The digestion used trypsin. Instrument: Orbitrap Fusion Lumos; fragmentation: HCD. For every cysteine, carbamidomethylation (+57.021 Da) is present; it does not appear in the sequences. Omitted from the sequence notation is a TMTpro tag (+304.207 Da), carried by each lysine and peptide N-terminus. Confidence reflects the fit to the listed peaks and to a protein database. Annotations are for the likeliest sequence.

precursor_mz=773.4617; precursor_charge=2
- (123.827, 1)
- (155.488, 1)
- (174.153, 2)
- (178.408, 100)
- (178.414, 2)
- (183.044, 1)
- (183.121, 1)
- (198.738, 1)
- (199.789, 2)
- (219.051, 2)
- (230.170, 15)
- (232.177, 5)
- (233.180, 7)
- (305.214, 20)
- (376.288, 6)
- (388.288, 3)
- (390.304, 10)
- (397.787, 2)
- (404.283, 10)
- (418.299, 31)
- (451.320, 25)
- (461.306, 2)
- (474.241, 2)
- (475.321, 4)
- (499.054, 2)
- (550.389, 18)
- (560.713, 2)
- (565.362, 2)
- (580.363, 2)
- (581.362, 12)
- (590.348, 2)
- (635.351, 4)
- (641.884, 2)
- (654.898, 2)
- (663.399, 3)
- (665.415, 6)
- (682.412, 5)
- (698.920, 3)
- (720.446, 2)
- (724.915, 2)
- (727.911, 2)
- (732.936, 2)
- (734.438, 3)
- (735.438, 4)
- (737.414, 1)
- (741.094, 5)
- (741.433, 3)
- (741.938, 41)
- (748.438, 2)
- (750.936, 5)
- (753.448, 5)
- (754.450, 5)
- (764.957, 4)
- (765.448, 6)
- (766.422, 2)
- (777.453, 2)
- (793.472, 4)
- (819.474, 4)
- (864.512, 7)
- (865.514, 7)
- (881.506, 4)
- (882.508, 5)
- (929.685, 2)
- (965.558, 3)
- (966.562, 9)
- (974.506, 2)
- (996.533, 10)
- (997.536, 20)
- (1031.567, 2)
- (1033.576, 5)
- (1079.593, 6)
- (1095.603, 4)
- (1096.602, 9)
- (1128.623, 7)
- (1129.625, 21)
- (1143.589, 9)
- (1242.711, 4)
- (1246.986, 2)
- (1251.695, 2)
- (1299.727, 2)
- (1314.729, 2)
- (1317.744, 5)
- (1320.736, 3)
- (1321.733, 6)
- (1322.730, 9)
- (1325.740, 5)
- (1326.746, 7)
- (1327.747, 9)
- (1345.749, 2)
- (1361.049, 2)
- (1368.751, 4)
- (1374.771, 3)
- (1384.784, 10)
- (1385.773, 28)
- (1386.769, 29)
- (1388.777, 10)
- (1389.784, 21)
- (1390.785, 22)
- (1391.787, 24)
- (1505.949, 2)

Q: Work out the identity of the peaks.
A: 451.32 (y1 +K), 550.39 (y2 +V), 665.42 (y3 +D), 793.47 (y4 +Q), 864.51 (y5 +A), 965.56 (y6 +T), 1128.62 (y7 +Y), 418.30 (b1 +I), 581.36 (b2 +Y), 682.41 (b3 +T), 753.45 (b4 +A), 881.51 (b5 +Q), 996.53 (b6 +D), 1095.60 (b7 +V), 735.44 (b4-H2O), 390.30 (a1), 305.21 (intact tag), 865.51 (y5 iso1), 882.51 (b5 iso1)

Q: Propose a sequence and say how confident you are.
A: IYTAQDVK
Confidence: very strong
Runners-up: none

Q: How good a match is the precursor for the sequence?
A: The theoretical value, m/z 773.4602, yields a relative error of +1.9 ppm.

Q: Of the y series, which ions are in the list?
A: y1, y2, y3, y4, y5, y6 and y7.

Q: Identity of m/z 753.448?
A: m/z 753.448: b4, the first 4 residues (IYTA), charge 1+.